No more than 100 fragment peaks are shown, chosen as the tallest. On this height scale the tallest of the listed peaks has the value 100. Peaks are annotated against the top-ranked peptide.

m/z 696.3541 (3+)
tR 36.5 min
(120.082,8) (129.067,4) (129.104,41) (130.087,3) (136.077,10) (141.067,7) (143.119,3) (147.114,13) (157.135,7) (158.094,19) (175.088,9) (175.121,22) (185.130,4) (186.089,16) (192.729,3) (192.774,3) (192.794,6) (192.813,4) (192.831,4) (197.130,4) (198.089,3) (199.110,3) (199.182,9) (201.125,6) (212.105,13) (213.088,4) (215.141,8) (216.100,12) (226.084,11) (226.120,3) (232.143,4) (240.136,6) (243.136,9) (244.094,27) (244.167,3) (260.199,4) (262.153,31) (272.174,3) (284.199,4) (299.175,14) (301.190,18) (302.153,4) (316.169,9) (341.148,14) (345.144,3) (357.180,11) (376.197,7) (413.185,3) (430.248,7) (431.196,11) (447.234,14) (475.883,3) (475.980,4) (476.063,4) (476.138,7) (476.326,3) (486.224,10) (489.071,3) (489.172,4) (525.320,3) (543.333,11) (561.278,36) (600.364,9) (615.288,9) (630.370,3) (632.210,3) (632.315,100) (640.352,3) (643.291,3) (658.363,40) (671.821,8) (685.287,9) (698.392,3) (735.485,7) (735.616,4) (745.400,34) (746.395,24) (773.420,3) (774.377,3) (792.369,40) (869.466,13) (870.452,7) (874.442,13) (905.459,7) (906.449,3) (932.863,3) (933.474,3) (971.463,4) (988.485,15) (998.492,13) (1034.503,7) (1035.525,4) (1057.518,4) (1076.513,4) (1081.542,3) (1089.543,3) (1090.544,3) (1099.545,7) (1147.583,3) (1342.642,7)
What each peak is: 175.121 y(1)+ +R | 262.153 y(2)+ +S | 376.197 y(3)+ +N | 447.234 y(4)+ +A | 561.278 y(5)+ +N | 632.315 y(6)+ +A | 745.400 y(7)+ +I | 874.442 y(8)+ +E | 988.485 y(9)+ +N | 1089.543 y(10)+ +T | 430.248 b(3)+ +KVW[+15.9949] | 543.333 b(4)+ +L | 272.174 b(4)++ | 658.363 b(5)+ +D | 869.466 b(7)+ +PN | 998.492 b(8)+ +E | 1099.545 b(9)+ +T | 1342.642 b(11)+ +NE | 671.821 b(11)++ | 158.094 y(1)-NH3+ | 615.288 y(6)-NH3+ | 971.463 y(9)-NH3+ | 525.320 b(4)-H2O+ | 640.352 b(5)-H2O+ | 1081.542 b(9)-H2O+ | 630.370 a(5)+ | 157.135 internal IA-CO | 185.130 internal IA | 186.089 internal AN | 198.089 internal TN-H2O | 212.105 internal PN | 213.088 internal DP | 215.141 internal EI-CO | 216.100 internal TN | 226.084 internal NE-H2O | 243.136 internal EI | 244.094 internal NE | 299.175 internal IAN | 302.153 internal VW[+15.9949] | 316.169 internal W[+15.9949]L | 341.148 internal PNE | 345.144 internal NET | 357.180 internal NEI | 431.196 internal W[+15.9949]LD | 685.287 internal PNETNE | 1090.544 y(10)+ isotope
Best hit: KVW[+15.9949]LDPNETNEIANANSR
Confidence: 0.60

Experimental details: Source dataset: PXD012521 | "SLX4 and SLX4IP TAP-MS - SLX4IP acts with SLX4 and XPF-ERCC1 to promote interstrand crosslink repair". Origin (species): Homo sapiens. The protein sample was treated with trypsin for digestion. For these measurements the instrument was Q Exactive and fragmentation was done by HCD.